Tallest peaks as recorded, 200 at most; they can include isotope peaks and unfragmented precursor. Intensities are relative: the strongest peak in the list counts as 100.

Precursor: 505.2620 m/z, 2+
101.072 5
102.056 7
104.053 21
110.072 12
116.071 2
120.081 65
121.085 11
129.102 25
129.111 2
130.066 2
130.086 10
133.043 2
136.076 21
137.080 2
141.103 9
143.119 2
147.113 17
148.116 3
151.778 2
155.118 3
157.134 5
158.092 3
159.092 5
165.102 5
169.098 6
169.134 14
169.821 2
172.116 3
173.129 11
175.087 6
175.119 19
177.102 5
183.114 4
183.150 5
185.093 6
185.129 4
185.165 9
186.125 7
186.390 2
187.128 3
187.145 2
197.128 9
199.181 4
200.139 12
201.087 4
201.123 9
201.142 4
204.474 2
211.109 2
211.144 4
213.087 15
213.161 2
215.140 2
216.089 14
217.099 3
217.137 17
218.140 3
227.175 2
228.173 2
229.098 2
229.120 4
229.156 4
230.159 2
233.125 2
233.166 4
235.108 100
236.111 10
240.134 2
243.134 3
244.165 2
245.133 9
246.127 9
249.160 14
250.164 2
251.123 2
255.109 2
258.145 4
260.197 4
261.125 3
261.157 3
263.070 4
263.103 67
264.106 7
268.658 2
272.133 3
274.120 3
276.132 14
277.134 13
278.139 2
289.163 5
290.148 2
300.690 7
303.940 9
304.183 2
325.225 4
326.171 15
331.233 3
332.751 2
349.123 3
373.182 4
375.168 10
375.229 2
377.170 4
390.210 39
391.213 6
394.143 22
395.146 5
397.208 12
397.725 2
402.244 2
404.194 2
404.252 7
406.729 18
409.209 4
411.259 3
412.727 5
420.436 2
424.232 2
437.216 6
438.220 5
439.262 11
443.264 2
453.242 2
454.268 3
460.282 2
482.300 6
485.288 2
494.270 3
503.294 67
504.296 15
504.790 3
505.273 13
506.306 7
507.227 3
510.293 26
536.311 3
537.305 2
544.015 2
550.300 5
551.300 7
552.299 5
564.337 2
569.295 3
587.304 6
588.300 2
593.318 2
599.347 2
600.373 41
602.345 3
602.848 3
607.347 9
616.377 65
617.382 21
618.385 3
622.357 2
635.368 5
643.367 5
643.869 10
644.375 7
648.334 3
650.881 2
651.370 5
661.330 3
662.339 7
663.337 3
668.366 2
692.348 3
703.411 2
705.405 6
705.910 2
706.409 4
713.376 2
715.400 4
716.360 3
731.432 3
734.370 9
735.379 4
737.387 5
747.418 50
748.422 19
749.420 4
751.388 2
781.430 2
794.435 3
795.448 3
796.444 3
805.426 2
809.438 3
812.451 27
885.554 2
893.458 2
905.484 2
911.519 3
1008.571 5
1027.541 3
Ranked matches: {"DFMLITNR": "very strong"}
Mods: none; Chemical formula: C44H72N12O13S; Theoretical neutral mass: 1008.5063 Da; Precursor error: +3.2 ppm; Neutral mass: 1008.509 Da
Marked peaks:
y1 175.119
y2 289.163
y3 390.210
y4 503.294
y5 616.377
y6 747.418
b2 263.103
b3 394.143
b4 507.227
y1-NH3 158.092
y2-NH3 272.133
y3-NH3 373.182
y4-H2O 485.288
y5-NH3 599.347
a2 235.108
IT-CO internal 187.145
IT-H2O internal 197.128
LI-CO internal 199.181
IT internal 215.140
ML-CO internal 217.137
LI internal 227.175
ML internal 245.133
immonium M 104.053
immonium F 120.081
immonium F isotope 121.085
ML-CO internal isotope 218.140
a2 isotope 236.111
b2 isotope 264.106
y3 isotope 391.213
b3 isotope 395.146
y4 isotope 504.296
y5 isotope 617.382
y5 2nd isotope 618.385
y6 isotope 748.422
y6 2nd isotope 749.420

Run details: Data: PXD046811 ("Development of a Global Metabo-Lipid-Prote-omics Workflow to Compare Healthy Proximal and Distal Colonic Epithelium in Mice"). The sample was obtained from Mus musculus. Enzyme used for proteolysis: trypsin. The measurements used Q Exactive HF-X as the mass spectrometer and HCD for fragmentation.